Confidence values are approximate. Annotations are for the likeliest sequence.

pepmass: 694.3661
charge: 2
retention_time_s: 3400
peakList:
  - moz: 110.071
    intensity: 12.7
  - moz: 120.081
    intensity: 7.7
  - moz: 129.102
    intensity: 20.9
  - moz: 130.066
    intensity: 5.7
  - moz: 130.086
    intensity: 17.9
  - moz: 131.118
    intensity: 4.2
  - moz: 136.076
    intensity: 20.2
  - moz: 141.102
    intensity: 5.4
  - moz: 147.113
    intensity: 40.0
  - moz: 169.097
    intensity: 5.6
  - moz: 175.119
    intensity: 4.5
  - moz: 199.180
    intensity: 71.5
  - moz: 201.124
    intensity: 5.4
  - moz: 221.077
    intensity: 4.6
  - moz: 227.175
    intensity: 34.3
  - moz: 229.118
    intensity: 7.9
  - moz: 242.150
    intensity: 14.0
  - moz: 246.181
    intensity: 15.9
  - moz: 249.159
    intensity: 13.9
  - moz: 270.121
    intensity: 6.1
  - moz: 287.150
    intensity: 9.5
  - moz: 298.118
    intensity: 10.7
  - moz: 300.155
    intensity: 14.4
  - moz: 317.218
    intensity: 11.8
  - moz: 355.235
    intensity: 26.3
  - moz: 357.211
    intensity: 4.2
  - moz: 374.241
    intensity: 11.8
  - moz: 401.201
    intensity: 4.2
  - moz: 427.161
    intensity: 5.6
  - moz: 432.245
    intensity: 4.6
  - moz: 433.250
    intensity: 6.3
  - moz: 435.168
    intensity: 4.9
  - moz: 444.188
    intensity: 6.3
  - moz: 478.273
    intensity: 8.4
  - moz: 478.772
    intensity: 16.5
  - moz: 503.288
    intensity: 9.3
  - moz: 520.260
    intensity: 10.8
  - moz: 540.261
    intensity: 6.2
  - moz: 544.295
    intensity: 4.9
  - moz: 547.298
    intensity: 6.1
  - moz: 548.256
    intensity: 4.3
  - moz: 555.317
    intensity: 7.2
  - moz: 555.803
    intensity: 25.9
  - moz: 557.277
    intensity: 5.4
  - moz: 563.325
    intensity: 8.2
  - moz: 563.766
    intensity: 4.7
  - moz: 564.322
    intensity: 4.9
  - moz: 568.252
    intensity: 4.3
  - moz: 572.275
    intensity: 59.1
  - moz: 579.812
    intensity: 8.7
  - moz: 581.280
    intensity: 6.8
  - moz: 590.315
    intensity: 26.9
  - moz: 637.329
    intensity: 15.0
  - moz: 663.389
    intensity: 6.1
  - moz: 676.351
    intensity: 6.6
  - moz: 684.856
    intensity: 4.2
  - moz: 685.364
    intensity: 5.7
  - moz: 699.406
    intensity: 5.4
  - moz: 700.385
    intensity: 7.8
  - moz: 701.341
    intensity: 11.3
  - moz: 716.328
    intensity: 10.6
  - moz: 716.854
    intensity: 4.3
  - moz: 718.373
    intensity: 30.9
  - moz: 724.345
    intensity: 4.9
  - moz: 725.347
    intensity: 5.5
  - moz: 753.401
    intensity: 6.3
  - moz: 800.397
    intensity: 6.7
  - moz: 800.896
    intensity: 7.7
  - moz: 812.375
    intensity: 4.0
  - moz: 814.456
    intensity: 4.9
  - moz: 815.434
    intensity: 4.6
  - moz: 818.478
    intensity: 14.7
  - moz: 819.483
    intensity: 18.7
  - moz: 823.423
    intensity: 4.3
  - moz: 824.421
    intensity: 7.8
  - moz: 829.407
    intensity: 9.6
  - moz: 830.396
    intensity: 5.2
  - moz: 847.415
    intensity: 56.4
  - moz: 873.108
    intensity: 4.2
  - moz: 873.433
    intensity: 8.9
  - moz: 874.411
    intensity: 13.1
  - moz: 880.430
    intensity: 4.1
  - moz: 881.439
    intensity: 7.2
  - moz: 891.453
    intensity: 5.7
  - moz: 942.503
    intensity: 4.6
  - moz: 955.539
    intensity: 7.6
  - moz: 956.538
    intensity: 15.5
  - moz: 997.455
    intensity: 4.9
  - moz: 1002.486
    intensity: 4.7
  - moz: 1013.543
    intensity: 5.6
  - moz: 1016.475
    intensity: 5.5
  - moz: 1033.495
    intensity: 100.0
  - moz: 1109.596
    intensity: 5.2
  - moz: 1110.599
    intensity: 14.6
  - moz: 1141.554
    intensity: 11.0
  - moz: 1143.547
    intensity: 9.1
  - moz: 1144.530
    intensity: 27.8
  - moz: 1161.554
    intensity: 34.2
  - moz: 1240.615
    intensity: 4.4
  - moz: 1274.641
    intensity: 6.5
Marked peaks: y1 +K at 147.113, y2 +V at 246.181, y3 +Q at 374.241, y5 +SE at 590.315, y6 +Q at 718.373, y7 +E at 847.415, y8 +W at 1033.495, y9 +Q at 1161.554, y9 2+ at 581.280, y10 +L at 1274.641, b2 +LL at 227.175, b3 +Q at 355.235, y1-H2O at 129.102, y1-NH3 at 130.086, y3-NH3 at 357.211, y5-NH3 2+ at 287.150, y6-NH3 at 701.341, y7-H2O at 829.407, y7-NH3 at 830.396, y8-NH3 at 1016.475, y9-H2O at 1143.547, y9-NH3 at 1144.530, y9-H2O 2+ at 572.275, b8-NH3 at 997.455, a2 at 199.180, prec-H2O 2+ at 685.364, internal LQ at 242.150, internal QWE at 444.188
Ranking:
* LLQWEQSEQVK | 99%
PTMs: none | Molecular formula: C62H98N16O20 | Monoisotopic mass: 1386.7143 Da | Error: +2.4 ppm | Bonds covered: 9 of 10 | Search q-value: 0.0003 | Protein match: Apolipoprotein B-100 (Apob, Q7TMA5) | Neutral mass: 1386.718 Da | Residues the ladder does not order: S7-E8

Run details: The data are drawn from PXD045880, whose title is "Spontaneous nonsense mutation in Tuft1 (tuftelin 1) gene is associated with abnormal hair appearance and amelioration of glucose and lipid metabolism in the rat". The sample derives from Rattus norvegicus. Liver powder solubilised in 1% SDS, reduced with TCEP, alkylated with MMTS, SP4 cleanup, Lys-C/trypsin digestion, C18 desalting; 50 cm C18 nanoLC, 120 min gradient, Orbitrap Exploris 480 DDA with FAIMS (-40/-60 V). Conditions of this sample: strain: BXH6 recombinant inbred; material: liver; genotype: wild type. Digested with trypsin. Run on Orbitrap Exploris 480, fragmented with HCD.